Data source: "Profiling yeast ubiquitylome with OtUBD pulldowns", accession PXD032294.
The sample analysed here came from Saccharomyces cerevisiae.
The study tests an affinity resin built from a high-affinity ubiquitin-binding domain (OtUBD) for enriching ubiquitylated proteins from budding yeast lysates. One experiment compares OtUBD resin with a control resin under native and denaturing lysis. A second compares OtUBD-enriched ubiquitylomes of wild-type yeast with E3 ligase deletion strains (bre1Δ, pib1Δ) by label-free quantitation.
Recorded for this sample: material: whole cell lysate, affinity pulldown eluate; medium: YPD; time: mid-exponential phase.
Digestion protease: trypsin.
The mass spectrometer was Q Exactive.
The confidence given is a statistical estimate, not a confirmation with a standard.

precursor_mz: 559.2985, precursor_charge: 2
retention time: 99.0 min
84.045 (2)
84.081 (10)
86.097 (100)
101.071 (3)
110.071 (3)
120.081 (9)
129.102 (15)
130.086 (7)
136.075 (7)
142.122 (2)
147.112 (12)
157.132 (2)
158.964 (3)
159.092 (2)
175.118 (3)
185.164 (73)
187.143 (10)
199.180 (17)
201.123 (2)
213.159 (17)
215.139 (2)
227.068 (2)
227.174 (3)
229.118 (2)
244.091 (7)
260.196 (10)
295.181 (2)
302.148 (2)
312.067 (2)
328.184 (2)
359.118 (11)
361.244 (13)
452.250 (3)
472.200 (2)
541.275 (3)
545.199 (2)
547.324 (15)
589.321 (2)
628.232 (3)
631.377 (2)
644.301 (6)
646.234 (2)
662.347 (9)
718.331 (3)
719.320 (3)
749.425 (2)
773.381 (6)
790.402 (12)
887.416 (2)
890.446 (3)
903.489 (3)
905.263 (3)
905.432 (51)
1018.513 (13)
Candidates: {"VLDQDWTLK": "very high, 99%"}
Chemical formula: C51H80N12O16 | Monoisotopic mass: 1116.5815 Da | Explained intensity: 81% | Backbone bonds with an ion: 8 of 8 | Protein match: Phosphate permease PHO89 (PHO89, P38361)
Ions assigned: 84.045 -> imm. Q-NH3 | 84.081 -> imm. K-NH3 | 86.097 -> imm. L/I | 101.071 -> imm. Q | 129.102 -> y1-H2O | 130.086 -> y1-NH3 | 147.112 -> y1 | 159.092 -> imm. W | 185.164 -> a2 | 187.143 -> internal TL-CO | 201.123 -> internal LD-CO | 213.159 -> b2 | 215.139 -> internal TL | 229.118 -> internal LD | 244.091 -> internal DQ | 260.196 -> y2 | 328.184 -> b3 | 359.118 -> internal DQD | 361.244 -> y3 | 472.200 -> internal LDQD | 545.199 -> internal DQDW | 547.324 -> y4 | 662.347 -> y5 | 773.381 -> y6-NH3 | 790.402 -> y6 | 887.416 -> y7-H2O | 905.432 -> y7 | 1018.513 -> y8